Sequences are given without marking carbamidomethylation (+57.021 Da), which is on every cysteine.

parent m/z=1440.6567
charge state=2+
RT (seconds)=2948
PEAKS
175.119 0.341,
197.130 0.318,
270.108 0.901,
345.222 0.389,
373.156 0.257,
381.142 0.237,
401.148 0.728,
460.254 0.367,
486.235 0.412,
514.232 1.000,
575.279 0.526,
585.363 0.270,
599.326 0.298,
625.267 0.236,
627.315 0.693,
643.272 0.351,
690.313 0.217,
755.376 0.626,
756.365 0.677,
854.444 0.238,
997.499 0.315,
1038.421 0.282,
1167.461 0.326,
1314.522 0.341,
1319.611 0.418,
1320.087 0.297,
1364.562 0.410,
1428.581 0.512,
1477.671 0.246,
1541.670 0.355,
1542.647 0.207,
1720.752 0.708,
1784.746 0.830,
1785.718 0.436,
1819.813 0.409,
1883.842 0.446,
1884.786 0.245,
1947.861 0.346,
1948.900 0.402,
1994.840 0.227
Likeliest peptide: IEPGDMLLQVNEINFENM[+15.9949]SN[+0.9840]DDAVR (confidence 0.95)
Matched intensity: 66% | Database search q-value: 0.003
Assignments:
y1 175.12
y3 345.22
y4 460.25
y5 575.28
y6 690.31
y9 1038.42
y10 1167.46
y11 1314.52
y12 1428.58
y13 1541.67
y15 1784.75
y16 1883.84
y23 2+ 1319.61
b6 643.27
b7 756.37
b9 997.50
y13-CH4SO 1477.67
y15-CH4SO 1720.75
y16-CH4SO 1819.81
y17-NH3 1994.84
b6-H2O 625.27
int. PGD 270.11
int. PGDM 401.15
int. PGDML 514.23

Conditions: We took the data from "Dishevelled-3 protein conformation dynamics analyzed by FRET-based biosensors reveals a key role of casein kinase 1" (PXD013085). The sample originates from Homo sapiens. Conditions of this sample: strain: HEK293; material: immunoprecipitated FLAG-DVL3 gel band from cells; genotype: FLAG-DVL3 overexpression; extract: TiO2 phosphopeptide enrichment; method: nanoLC-MS/MS DDA HCD, 65 min gradient. The proteins had been digested by trypsin. The fragmentation method was HCD.